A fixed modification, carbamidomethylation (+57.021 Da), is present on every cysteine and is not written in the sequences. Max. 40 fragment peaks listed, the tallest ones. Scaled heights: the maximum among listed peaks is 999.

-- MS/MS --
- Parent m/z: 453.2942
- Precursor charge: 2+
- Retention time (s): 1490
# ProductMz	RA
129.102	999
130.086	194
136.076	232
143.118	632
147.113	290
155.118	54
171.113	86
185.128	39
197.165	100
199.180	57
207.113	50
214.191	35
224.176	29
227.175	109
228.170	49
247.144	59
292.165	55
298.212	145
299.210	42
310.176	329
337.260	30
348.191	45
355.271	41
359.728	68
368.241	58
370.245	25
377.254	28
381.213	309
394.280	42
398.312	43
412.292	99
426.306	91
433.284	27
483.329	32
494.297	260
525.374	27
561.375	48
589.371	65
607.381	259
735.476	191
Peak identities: 147.113 y1+ +K, 310.176 y2+ +Y, 381.213 y3+ +A, 494.297 y4+ +I, 607.381 y5+ +I, 735.476 y6+ +K, 368.241 y6++, 171.113 b2+ +AV, 299.210 b3+ +K, 412.292 b4+ +I, 525.374 b5+ +I, 129.102 y1-H2O+, 130.086 y1-NH3+, 292.165 y2-H2O+, 359.728 y6-NH3++, 394.280 b4-H2O+, 143.118 a2+, 185.128 int(IA), 199.180 int(II-CO), 227.175 int(II), 228.170 int(VK), 298.212 int(IIA), 348.191 int(IAY), 355.271 int(KII), 426.306 int(KIIA), 136.076 Y immonium
Peptide: AVKIIAYK
Probability correct: 99%
Runners-up: none close
PTMs: none; Elemental formula: C44H76N10O10; Mass error: -0.8 ppm; Explained intensity: 88%; Cleavages seen: 6 of 7

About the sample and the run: Recorded for this sample: run type: standard. The data were collected using HCD fragmentation. These are synthetic peptides, not a digest.